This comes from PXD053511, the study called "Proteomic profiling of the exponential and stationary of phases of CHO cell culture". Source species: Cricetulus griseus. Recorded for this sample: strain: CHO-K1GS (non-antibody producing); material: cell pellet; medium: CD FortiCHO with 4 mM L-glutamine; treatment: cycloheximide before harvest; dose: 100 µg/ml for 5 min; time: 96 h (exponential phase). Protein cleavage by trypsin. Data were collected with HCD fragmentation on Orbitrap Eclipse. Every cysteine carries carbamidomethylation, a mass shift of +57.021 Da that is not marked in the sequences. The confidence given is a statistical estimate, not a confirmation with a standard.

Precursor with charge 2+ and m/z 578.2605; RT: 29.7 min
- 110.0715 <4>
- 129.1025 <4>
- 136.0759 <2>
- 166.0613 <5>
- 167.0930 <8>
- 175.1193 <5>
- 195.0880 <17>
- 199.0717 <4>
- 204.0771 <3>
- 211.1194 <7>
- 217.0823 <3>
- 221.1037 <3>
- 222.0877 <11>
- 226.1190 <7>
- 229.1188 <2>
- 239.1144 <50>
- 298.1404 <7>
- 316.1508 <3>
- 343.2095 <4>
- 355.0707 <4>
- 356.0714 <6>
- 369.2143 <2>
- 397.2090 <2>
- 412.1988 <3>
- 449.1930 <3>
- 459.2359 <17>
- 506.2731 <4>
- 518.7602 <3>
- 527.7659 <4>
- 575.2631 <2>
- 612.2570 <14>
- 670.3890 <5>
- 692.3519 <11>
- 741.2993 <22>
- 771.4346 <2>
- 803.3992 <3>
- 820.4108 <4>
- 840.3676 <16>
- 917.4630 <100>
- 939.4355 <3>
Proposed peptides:
1. ESVVEYCNR | 99%
Modified residues: only the fixed ones; Elemental formula: C47H74N14O18S; Monoisotopic mass: 1154.5026 Da; Precursor error: +3.3 ppm; Observed mass: 1154.506 Da; Stretches of unproven order: E1-S2, C7-N8
Peak assignments: 175.1193 -> y1+; 449.1930 -> y3+; 612.2570 -> y4+; 741.2993 -> y5+; 840.3676 -> y6+; 939.4355 -> y7+; 217.0823 -> b2+; 316.1508 -> b3+; 199.0717 -> b2-H2O+; 298.1404 -> b3-H2O+; 397.2090 -> b4-H2O+; 136.0759 -> immonium Y
Apparently also in the isolation window: THPQWYPAR [z=2] - 239.1144 -> b2+; 343.2095 -> y3+; 506.2731 -> y4+; 692.3519 -> y5+; 820.4108 -> y6+; 917.4630 -> y7+